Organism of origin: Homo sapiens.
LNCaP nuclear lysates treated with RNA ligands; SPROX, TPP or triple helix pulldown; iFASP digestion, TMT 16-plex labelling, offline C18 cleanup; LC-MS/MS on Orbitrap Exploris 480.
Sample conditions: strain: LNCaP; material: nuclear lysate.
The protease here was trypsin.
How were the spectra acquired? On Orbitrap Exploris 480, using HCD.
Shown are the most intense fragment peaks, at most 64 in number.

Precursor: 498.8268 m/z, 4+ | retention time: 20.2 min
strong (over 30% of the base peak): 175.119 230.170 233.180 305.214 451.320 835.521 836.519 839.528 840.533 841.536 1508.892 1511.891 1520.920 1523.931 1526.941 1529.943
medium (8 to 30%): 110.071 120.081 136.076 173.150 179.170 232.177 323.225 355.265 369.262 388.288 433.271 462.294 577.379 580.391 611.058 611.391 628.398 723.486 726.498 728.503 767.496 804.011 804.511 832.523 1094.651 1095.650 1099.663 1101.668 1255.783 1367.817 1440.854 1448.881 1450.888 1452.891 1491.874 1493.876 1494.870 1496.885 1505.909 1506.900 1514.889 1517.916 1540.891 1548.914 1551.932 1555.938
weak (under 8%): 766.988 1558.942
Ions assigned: 451.320 -> y1+ +K[TMTpro] | 1255.783 -> y6+ | 628.398 -> y6++ | 369.262 -> b1++ +[TMTpro]-K[TMTpro] | 462.294 -> b3++ +GE | 305.214 -> intact tag
Shortlist:
1. [TMTpro]-K[TMTpro]GESVK[TMTpro]K[TMTpro], high
Molecular formula: C65[13C]28H162N14[15N]8O23; Precursor error: -5.2 ppm; Intensity explained: 11%; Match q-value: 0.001; Measured neutral mass: 1991.278 Da; Residues the ladder does not order: G2-E3, S4-K6